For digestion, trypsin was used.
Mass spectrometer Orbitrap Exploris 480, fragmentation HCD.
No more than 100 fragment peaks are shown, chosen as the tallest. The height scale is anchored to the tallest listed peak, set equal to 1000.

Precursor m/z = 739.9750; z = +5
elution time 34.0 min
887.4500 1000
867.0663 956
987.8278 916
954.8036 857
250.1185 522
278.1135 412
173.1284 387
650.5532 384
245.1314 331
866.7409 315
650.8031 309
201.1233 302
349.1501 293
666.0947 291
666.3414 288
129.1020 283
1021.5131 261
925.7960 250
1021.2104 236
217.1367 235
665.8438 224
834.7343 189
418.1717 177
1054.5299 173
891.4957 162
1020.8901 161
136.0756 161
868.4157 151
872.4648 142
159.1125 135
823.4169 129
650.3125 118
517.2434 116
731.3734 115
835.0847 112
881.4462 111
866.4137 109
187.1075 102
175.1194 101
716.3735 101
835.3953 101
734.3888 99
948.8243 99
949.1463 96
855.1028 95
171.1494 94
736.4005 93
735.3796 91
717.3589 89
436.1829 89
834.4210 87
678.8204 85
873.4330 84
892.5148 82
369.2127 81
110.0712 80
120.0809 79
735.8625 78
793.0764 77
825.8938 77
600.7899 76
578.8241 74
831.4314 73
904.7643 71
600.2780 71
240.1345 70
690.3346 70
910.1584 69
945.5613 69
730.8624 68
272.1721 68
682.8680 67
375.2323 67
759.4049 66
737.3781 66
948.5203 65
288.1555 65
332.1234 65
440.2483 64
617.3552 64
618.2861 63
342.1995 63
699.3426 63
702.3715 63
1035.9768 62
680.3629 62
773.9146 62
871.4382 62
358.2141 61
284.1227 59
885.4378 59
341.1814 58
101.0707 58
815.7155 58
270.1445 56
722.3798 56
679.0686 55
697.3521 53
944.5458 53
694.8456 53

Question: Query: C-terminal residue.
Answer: Arginine [R].

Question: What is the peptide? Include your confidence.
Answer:
1. NYASVTVVSDPADYARILDEMQTHKGDTTLKTR: 99%

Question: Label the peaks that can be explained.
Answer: 101.07: imm(Q) | 110.07: imm(H) | 136.08: imm(Y) | 175.12: y1 | 250.12: a2 | 270.14: int. SVT-18 | 278.11: b2 | 284.12: int. DPA | 288.16: int. SVT | 332.12: b3-17 | 342.20: int. ILD | 349.15: b3 | 418.17: b4-18 | 436.18: b4 | 517.24: b5-18 | 578.82: y10^2 | 618.29: b6-18 | 717.36: b7-18 | 735.38: b7 | 793.08: y20^3 | 823.42: y14^2 | 831.43: y21^3 | 834.42: b8 | 855.10: y22^3 | 887.45: y23^3 | 891.50: y8 | 925.80: y24^3 | 954.80: b26^3 | 987.83: y26^3 | 1054.53: y28^3